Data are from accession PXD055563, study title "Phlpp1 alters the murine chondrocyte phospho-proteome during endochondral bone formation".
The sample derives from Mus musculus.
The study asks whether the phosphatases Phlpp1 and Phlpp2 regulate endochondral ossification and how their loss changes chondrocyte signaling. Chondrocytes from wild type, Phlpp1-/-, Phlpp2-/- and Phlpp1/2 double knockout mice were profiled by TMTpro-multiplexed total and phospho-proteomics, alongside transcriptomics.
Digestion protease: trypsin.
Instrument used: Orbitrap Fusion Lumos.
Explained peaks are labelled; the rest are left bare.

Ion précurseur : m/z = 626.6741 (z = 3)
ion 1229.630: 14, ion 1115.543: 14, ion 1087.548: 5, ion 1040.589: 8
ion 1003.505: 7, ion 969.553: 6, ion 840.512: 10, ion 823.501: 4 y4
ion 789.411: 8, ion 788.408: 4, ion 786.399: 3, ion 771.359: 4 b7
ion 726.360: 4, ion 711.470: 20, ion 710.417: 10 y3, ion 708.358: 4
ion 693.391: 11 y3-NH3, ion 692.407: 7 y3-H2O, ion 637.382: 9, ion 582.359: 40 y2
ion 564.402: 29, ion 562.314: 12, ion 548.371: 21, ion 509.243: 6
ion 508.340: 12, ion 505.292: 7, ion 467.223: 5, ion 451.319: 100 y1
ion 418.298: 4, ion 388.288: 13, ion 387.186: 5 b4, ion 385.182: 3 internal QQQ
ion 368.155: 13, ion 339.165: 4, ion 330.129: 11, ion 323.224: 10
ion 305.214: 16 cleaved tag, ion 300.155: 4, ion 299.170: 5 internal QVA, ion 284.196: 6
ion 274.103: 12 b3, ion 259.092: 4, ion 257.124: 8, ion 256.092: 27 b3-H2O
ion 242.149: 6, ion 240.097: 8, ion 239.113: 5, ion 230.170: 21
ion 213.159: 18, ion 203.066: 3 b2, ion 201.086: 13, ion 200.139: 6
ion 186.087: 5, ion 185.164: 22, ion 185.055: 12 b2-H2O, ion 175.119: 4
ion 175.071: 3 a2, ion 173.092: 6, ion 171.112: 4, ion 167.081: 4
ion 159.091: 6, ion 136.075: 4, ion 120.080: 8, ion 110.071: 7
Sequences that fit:
1) DSAIQQQVANLQMK(tmtpro) - almost certain
Mods: a TMTpro tag on K14 | Molecular formula: C73[13C]7H137N21[15N]2O26S | Backbone bonds with an ion: 8 of 13 | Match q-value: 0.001